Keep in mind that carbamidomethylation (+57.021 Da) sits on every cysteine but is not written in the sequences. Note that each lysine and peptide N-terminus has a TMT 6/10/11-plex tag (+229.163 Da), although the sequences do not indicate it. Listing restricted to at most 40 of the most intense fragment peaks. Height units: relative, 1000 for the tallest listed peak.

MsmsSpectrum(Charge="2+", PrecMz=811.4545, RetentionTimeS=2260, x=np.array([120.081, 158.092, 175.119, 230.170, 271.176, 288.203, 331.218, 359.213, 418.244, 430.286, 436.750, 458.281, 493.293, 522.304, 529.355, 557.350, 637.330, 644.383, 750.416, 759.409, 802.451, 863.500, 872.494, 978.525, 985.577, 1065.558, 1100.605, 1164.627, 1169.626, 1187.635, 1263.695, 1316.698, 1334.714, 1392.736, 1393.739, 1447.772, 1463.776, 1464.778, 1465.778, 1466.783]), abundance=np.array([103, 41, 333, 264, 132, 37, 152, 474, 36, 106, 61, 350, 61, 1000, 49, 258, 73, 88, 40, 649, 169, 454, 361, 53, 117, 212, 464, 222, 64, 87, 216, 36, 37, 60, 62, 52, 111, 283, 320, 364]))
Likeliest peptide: EVVSDLIDSFLR
Assignment confidence: 99%
Alternatives: none
Formula: C70[13C]4H121N16[15N]O23
Matched intensity: 83%
Bonds covered: 11 of 11
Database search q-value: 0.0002
Source protein: A-kinase anchor protein 3 (AKAP3, O75969)
Neutral mass: 1620.894 Da
Order not shown by the fragments: none
Peak labels:
120.081	immonium F
158.092	y1-NH3
175.119	y1
230.170	tag ion
271.176	y2-NH3
288.203	y2
331.218	a1
359.213	b1
418.244	y3-NH3
430.286	a2
458.281	b2
522.304	y4
529.355	a3
557.350	b3
637.330	y5
644.383	b4
750.416	y6
759.409	b5
802.451	prec-H2O 2+
863.500	y7
872.494	b6
978.525	y8
985.577	b7
1065.558	y9
1100.605	b8
1164.627	y10
1169.626	b9-H2O
1187.635	b9
1263.695	y11
1316.698	b10-H2O
1334.714	b10

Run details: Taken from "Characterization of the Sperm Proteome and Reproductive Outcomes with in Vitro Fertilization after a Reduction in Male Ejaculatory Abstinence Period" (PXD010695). Sample from Homo sapiens. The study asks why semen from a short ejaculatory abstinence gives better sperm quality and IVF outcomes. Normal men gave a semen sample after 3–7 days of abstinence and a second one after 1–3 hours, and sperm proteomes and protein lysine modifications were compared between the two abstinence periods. Conditions of this sample: material: sperm from semen; clinical group: normal. The enzyme used for digestion was trypsin. The instrument was Orbitrap Fusion, and the fragmentation method was HCD.